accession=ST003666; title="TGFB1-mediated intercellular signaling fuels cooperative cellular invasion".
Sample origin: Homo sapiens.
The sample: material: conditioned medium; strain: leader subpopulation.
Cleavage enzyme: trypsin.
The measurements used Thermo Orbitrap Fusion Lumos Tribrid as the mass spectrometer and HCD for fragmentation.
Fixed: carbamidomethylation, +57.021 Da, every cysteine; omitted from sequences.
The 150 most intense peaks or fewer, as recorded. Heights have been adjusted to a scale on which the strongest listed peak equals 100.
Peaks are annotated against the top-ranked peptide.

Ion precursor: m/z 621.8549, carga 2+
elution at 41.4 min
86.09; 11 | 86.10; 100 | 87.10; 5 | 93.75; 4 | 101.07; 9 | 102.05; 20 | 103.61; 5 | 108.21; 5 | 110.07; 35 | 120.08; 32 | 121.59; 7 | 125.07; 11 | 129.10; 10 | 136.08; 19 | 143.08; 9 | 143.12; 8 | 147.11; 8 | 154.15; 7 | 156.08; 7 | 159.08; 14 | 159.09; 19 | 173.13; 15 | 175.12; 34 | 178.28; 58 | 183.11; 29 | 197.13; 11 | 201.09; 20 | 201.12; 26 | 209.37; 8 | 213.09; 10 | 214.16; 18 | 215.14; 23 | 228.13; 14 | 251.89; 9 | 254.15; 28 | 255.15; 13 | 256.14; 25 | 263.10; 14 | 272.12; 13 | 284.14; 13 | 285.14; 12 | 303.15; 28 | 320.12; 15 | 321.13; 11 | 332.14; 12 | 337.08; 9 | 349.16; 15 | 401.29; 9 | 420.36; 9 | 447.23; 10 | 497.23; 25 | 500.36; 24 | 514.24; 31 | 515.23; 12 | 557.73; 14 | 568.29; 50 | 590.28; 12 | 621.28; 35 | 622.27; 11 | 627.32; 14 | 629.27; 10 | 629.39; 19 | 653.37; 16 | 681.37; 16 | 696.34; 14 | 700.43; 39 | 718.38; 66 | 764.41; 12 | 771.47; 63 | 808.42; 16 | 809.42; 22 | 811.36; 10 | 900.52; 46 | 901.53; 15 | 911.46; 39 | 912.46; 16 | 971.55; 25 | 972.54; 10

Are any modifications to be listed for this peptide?
No, none.

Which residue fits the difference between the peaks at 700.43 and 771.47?
The peaks are 71.04 apart, matching alanine (A) with residue mass 71.04.

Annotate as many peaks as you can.
y1 at 175.12; y3 at 401.29; y4 at 500.36; y5 at 629.39; y6 at 700.43; y7 at 771.47; y8 at 900.52; y9 at 971.55; b2 at 201.12; b2-H2O at 183.11; b3-H2O at 254.15; a2 at 173.13; int AAE at 272.12; imm L/I at 86.10; imm E at 102.05; imm L/I M+1 at 87.10; y8 M+1 at 901.53

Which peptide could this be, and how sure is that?
LSAAEAAEVILR - 99%